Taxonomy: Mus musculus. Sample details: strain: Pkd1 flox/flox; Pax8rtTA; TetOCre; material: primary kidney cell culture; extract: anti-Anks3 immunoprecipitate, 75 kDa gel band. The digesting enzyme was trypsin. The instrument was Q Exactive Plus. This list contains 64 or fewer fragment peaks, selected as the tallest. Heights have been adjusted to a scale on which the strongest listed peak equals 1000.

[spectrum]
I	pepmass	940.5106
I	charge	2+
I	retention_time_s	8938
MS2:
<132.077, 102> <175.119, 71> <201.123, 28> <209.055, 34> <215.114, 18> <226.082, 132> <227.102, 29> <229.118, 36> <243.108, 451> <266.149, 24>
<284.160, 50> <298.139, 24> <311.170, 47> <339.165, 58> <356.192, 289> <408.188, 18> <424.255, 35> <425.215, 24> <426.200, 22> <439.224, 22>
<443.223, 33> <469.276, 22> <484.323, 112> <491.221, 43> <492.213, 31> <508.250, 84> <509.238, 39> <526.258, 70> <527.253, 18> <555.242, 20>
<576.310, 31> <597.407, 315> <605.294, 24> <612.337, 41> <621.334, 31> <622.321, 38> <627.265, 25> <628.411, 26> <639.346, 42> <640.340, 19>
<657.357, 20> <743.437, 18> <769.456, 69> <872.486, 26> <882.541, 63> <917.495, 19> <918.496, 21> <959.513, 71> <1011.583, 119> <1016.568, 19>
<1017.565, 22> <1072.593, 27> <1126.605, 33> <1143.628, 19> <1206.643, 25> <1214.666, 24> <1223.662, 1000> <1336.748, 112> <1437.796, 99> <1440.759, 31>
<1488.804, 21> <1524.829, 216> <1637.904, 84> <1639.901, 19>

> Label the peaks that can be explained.
175.12 = y1; 484.32 = y4; 597.41 = y5; 769.46 = y7; 882.54 = y8; 1011.58 = y9; 1126.61 = y10; 1223.66 = y11; 612.34 = y11^2; 1336.75 = y12; 1437.80 = y13; 1524.83 = y14; 1637.90 = y15; 243.11 = b2; 356.19 = b3; 443.22 = b4; 657.36 = b6; 1206.64 = y11-NH3; 226.08 = b2-NH3; 339.17 = b3-NH3; 425.22 = b4-H2O; 426.20 = b4-NH3; 526.26 = b5-H2O; 639.35 = b6-H2O; 215.11 = a2; 201.12 = int(LS); 229.12 = int(DL); 627.27 = int(PDELGD)

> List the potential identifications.
NQLSTLPDELGDLPLVR
Confidence in the match: confident

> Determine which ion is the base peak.
It is y11 at m/z 1223.662: the last 11 residues (PDELGDLPLVR), charge 1+.

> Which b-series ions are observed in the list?
b2, b3, b4 and b6.